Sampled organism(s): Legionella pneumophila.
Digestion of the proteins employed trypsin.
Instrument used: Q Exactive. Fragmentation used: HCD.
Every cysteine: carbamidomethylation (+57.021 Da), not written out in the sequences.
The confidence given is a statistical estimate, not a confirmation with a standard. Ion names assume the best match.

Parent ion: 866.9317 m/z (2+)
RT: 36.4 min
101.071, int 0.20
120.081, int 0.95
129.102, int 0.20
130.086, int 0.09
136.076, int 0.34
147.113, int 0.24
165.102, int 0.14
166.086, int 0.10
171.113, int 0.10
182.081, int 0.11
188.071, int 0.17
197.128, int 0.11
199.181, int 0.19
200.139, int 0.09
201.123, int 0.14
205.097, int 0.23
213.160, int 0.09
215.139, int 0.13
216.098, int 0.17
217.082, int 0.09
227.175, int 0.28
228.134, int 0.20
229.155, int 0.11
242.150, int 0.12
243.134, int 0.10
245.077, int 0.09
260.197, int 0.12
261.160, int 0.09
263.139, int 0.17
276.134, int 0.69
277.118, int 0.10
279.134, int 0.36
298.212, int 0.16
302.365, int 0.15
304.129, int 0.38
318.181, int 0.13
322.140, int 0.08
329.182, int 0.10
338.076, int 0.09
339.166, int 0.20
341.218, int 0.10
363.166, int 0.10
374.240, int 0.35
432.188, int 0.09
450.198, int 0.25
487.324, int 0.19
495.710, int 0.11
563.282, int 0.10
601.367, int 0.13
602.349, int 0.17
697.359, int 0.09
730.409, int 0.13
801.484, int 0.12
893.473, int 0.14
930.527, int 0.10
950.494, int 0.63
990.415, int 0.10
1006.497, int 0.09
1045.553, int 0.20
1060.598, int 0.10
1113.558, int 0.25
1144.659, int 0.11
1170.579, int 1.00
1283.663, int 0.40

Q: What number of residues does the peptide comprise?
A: 15 amino acid residues.

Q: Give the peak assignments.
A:
m/z 1170.579: y10+
m/z 120.081: imm. F
m/z 276.134: int FQ
m/z 950.494: y8+
m/z 1283.663: y11+
m/z 304.129: b3-H2O+
m/z 374.240: y3+
m/z 136.076: imm. Y
m/z 1113.558: y9+
m/z 450.198: b4+
m/z 147.113: y1+
m/z 228.134: int IN
m/z 129.102: y1-H2O+
m/z 101.071: imm. Q
m/z 487.324: y4+
m/z 602.349: y5+
m/z 893.473: y7+
m/z 730.409: y6+
m/z 242.150: int QL
m/z 260.197: y2+
m/z 341.218: int INI
m/z 563.282: b5+
m/z 363.166: int SFQ
m/z 171.113: int LG
m/z 200.139: int IN-CO
m/z 130.086: y1-NH3+
m/z 697.359: y12-H2O++
m/z 432.188: b4-H2O+
m/z 322.140: b3+

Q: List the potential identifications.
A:
#1 SSFQLGYGYQDINIK, 0.99

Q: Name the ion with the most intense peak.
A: The signal at m/z 1170.579 is annotated y10+: the last 10 residues (GYGYQDINIK), charge 1+.